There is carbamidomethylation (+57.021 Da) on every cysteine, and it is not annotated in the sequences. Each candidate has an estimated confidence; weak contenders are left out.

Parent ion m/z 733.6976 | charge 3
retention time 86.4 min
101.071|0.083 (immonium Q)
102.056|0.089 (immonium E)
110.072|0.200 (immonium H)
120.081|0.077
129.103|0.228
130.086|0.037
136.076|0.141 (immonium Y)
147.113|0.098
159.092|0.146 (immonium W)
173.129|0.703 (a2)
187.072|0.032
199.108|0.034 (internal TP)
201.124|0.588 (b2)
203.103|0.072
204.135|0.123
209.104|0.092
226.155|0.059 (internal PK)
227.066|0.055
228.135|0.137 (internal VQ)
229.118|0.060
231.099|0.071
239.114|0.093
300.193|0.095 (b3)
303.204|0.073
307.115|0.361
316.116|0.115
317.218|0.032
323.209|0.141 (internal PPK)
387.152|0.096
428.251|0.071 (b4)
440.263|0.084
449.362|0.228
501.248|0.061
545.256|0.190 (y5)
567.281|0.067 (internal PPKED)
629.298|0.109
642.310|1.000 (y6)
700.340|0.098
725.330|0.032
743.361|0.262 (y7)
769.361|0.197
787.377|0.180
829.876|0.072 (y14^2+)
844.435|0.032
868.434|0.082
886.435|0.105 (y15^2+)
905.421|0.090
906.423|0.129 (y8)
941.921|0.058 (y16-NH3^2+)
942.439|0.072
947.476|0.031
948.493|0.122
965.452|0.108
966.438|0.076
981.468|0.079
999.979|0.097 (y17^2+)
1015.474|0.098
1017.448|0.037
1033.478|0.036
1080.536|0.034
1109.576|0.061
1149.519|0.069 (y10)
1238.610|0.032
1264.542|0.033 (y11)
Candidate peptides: {"SLVQIHEKN(+0.98)GWYTPPKEDG": 0.50, "SIVQIHEKN(+0.98)GWYTPPKEDG": 0.50}
These differ only by I and L, which have the same mass.
Precursor neutral mass: 2198.071 Da

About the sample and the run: Species sampled: Homo sapiens. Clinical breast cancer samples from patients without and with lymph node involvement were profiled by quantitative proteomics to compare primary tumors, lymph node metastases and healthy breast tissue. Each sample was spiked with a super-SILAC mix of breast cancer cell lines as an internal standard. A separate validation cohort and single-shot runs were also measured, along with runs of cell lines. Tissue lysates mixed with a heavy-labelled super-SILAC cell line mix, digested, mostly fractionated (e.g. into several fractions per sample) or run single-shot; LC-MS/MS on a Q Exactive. Conditions of this sample: material: cell line. The experiment used HCD for fragmentation.